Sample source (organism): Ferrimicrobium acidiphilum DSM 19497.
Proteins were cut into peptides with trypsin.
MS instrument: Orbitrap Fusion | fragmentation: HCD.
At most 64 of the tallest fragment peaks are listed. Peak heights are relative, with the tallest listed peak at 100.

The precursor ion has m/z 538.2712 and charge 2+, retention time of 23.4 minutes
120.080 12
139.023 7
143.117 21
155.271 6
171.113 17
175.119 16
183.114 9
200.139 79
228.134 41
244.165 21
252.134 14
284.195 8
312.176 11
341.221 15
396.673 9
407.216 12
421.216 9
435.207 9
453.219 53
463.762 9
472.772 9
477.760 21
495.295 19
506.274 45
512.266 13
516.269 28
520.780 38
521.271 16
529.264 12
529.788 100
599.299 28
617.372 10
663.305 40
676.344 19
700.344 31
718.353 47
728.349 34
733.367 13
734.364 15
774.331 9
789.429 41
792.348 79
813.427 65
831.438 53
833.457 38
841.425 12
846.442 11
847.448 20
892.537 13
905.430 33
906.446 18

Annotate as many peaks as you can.
792.348 = y6, 453.219 = y7^2, 506.274 = prec-CH4SO^2, 663.305 = y5, 728.349 = y6-CH4SO, 905.430 = y7, 516.269 = y4, 143.117 = a2, 171.113 = b2, 175.119 = y1, 120.080 = imm(F), 529.264 = prec-H2O^2, 312.176 = y2, 774.331 = y6-H2O, 396.673 = y6^2, 284.195 = b3

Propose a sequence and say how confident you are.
{"GLIEM(ox)GFHR": "near certain, 99%"}

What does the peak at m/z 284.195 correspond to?
The peak at m/z 284.195 belongs to b3, i.e. the first 3 residues (GLI), charge 1+.